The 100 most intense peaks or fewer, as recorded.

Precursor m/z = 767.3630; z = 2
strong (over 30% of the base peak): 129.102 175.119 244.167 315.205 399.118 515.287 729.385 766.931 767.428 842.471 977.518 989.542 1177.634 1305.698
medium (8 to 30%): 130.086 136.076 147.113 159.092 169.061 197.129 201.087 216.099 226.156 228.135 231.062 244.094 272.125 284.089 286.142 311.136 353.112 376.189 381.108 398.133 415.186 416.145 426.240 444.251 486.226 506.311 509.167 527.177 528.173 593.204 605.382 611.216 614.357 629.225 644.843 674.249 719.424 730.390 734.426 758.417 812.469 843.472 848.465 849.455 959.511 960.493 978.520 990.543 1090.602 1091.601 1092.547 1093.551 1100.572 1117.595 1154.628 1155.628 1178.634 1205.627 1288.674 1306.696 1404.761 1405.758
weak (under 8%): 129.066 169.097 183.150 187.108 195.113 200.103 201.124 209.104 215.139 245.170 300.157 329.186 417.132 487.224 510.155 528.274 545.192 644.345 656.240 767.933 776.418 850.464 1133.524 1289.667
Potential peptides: {"EGDDQFLDVAEAPK": 0.99}
Molecular formula: C66H100N16O26; Monoisotopic mass: 1532.6995 Da; Precursor error: +7.8 ppm; Explained intensity: 51%; Cleavages seen: 10 of 13; Source protein: Alpha-1B-glycoprotein (A1BG, A0A6P9F6J9); Protein positions: 19-32; Taxon: Zalophus californianus; Measured neutral mass: 1532.711 Da; Stretches of unproven order: E1-D4
Identified fragments: y1-H2O (129.102) | y1-NH3 (130.086) | y1 (147.113) | b2-H2O (169.061) | AP internal (169.097) | AE internal (201.087) | DQ-CO internal (216.099) | y2-H2O (226.156) | DD internal (231.062) | DQ internal (244.094) | y2 (244.167) | y2 13C (245.170) | AEA internal (272.125) | b3-H2O (284.089) | DVA internal (286.142) | VAE internal (300.157) | y3 (315.205) | FLD internal (376.189) | b4-H2O (399.118) | DVAE internal (415.186) | GDDQ internal (416.145) | b4 (417.132) | y4-H2O (426.240) | y4 (444.251) | y5 (515.287) | b5-H2O (527.177) | b5 (545.192) | y6 (614.357) | b6-H2O (674.249) | y7 (729.385) | y7 13C (730.390) | y8 (842.471) | y8 13C (843.472) | y9 (989.542) | y9 13C (990.543) | y10-NH3 (1100.572) | y10 (1117.595)

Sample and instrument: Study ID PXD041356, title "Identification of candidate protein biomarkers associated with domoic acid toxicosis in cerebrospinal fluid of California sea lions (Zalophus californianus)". Sample: Zalophus californianus. Sample details: material: cerebrospinal fluid; setting: stranded animals in rehabilitation, collected post-mortem. Digestion of the proteins employed trypsin. Which instrument? Orbitrap Fusion Lumos.